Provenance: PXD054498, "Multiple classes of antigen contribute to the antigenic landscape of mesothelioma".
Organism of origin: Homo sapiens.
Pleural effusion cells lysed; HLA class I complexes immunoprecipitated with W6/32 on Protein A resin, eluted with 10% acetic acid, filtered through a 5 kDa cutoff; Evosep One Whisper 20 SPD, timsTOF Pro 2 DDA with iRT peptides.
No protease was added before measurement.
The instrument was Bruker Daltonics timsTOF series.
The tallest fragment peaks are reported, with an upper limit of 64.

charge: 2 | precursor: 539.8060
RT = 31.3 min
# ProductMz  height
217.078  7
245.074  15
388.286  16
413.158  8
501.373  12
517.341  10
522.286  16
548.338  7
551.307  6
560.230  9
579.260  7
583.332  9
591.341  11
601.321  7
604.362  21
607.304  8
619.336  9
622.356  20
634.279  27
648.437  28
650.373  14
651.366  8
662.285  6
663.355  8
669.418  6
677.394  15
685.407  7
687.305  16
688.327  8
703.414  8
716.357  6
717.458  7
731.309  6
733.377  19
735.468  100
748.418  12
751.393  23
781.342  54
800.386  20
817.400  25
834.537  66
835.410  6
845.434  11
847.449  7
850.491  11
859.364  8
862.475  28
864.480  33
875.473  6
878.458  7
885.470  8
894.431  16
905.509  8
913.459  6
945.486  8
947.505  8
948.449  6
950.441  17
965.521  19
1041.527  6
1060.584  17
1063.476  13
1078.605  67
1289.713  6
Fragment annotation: y6 at 735.468 | parent at 1078.605 | y7 at 834.537 | y5 at 648.437 | y3 at 388.286 | b2 at 245.074 | y4 at 501.373 | FIKK internal at 517.341 | b5-H2O at 560.230 | b4-H2O at 413.158 | b8 at 947.505 | a2 at 217.078 | y6-H2O at 717.458
ID: DEVSFIKKL (99%)
Modified residues: none
Intensity explained: 35%
Backbone bonds with an ion: 6 of 8
Protein: U11/U12 small nuclear ribonucleoprotein 25 kDa protein (SNRNP25, Q9BV90)
Position in protein: 121-129
Precursor neutral mass: 1077.597 Da
Order not shown by the fragments: D1-E2
Probably mixed in: SENAERILF, charge 2, m/z 539.77; its peaks: y5 at 677.394 | b6 at 687.305 | y6 at 748.418 | b7 at 800.386 | y7 at 862.475 | b8 at 913.459